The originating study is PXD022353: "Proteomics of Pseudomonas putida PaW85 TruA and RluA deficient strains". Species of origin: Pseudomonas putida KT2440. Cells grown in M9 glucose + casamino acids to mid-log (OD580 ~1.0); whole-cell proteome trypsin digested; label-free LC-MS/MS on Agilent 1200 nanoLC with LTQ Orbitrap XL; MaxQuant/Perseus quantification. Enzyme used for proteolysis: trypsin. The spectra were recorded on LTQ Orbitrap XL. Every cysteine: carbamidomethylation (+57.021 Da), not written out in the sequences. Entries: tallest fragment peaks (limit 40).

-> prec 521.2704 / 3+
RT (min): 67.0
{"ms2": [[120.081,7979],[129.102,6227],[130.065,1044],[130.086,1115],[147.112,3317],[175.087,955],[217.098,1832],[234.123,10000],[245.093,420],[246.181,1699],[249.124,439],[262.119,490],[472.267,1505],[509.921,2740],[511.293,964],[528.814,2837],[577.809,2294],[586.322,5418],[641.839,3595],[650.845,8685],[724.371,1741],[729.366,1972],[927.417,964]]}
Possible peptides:
#1 NFEDISRNPDKVK [0.99]
Modifications: none; Molecular formula: C67H108N20O23; Calculated mass: 1560.7896 Da; Share of listed intensity explained: 84%; Bond coverage: 7 of 12; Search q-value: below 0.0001
Ions assigned: 120.081 -> imm. F | 129.102 -> y1-H2O | 130.086 -> y1-NH3 | 147.112 -> y1 | 234.123 -> a2 | 245.093 -> b2-NH3 | 246.181 -> y2 | 262.119 -> b2 | 472.267 -> y8^2+ | 528.814 -> y9^2+ | 577.809 -> y10-NH3^2+ | 586.322 -> y10^2+ | 641.839 -> y11-H2O^2+ | 650.845 -> y11^2+ | 724.371 -> y12^2+